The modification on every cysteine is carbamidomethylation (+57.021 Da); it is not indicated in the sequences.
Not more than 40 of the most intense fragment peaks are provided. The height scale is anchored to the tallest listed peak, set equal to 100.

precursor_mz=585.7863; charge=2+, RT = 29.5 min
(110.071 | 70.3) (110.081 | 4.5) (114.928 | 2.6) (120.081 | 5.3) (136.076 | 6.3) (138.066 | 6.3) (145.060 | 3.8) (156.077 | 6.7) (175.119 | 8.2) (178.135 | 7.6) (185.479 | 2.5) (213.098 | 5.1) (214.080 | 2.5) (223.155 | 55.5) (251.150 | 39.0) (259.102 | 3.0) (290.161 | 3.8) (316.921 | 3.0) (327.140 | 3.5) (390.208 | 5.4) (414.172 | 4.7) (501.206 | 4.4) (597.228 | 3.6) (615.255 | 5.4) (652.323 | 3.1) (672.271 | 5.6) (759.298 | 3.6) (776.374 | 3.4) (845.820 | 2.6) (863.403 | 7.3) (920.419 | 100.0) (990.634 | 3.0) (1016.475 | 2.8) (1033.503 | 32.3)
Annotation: {"y1": 175.119, "y3": 390.208, "y6": 776.374, "y7": 863.403, "y8": 920.419, "y9": 1033.503, "b2": 251.150, "b6": 652.323, "y9-NH3": 1016.475, "b3-H2O": 290.161, "a2": 223.155, "internal GS": 145.060, "imm. H": 110.071}
Top candidate: HLGSAWEQSR
Confidence in the match: 99%
Mods: none | Formula: C50H75N17O16 | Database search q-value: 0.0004 | Protein's organism: Homo sapiens | Observed mass: 1169.558 Da | Residues the ladder does not order: A5-W6, Q8-S9

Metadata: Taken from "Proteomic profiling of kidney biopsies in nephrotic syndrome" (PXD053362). Sample organism: Homo sapiens. Conditions of this sample: material: laser-microdissected kidney biopsy tissue (FFPE); clinical group: idiopathic nephrotic syndrome. Protein digestion was performed with trypsin. Instrument = Orbitrap Exploris 480; fragmentation = HCD.